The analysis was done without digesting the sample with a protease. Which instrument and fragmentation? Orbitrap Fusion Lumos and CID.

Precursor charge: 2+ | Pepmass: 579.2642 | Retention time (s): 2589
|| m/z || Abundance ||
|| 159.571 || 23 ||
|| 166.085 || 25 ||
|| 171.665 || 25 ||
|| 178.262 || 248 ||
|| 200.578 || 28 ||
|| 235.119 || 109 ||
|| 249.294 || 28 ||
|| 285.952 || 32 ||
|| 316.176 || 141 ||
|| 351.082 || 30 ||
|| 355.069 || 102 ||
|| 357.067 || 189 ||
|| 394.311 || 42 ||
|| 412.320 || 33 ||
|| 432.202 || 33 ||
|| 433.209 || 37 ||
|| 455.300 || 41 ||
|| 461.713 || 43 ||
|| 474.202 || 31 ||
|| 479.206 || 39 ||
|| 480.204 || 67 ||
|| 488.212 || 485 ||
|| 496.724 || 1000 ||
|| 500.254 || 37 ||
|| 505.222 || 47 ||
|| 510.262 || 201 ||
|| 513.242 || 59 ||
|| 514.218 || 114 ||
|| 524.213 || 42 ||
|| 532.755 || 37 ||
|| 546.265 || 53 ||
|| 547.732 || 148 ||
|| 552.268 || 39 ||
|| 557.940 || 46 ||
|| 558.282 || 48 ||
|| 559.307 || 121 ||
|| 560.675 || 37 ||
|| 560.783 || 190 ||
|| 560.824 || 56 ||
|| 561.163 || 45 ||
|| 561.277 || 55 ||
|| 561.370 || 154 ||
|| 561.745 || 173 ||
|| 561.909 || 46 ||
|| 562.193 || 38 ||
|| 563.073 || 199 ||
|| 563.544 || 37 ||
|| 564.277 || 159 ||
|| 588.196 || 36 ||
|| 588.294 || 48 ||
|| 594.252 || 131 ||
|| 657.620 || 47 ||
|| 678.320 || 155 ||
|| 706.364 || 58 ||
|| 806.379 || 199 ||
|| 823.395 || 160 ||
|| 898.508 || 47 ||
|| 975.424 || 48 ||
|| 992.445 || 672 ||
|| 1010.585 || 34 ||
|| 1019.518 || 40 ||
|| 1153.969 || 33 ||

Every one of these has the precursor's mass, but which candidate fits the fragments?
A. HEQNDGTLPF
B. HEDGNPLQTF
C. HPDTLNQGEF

Candidate C. b and y ions matched: 3 for A, 3 for B and 10 for C.

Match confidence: 0.99
Identified fragments: b9²⁺ (496.724); b9 (992.445); b9-NH3²⁺ (488.212); b7 (806.379); b5 (564.277); b6 (678.320); y5 (594.252); b2 (235.119); y4 (480.204); b5-H2O (546.265); b9-NH3 (975.424); b8²⁺ (432.202); y1 (166.085)